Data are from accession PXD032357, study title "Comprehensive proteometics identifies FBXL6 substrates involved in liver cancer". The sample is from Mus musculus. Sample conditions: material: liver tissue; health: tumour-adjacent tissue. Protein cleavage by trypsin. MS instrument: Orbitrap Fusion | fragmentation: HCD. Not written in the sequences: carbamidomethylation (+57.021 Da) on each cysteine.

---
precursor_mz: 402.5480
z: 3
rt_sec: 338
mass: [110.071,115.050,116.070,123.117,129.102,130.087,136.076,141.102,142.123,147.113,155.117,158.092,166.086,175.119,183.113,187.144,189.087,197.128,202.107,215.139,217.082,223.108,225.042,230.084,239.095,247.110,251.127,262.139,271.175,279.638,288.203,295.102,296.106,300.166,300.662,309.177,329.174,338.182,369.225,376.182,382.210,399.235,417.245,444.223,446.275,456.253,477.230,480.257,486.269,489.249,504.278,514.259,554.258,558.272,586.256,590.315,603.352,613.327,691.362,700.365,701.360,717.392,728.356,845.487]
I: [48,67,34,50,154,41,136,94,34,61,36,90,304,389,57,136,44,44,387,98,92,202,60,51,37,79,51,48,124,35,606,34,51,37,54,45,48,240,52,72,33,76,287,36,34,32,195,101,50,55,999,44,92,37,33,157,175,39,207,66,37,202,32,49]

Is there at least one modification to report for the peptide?
Yes, record oxidation on M2 and a diglycine remnant of ubiquitin on K3.

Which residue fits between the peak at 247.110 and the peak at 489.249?
The gap amounts to 242.139; the matching residue is lysine (K) with a diglycine remnant of ubiquitin at residue mass 242.138.

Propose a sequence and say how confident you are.
VM[Oxidation]K[GG]NVSEIR 0.99

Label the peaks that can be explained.
158.092 y1-NH3 | 175.119 y1 | 183.113 b2-CH4SO | 189.087 internal SE-CO | 217.082 internal SE | 247.110 b2 | 271.175 y2-NH3 | 288.203 y2 | 399.235 y3-H2O | 417.245 y3 | 456.253 internal K[GG]NV | 486.269 y4-H2O | 489.249 b3 | 504.278 y4 | 603.352 y5 | 700.365 y6-NH3 | 717.392 y6

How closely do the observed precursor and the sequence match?
The calculated m/z equals 402.5484; accordingly, the error equals -1.0 ppm.

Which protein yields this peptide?
Cytochrome P450 2E1 (Cyp2e1, Q05421), residues 235 to 243.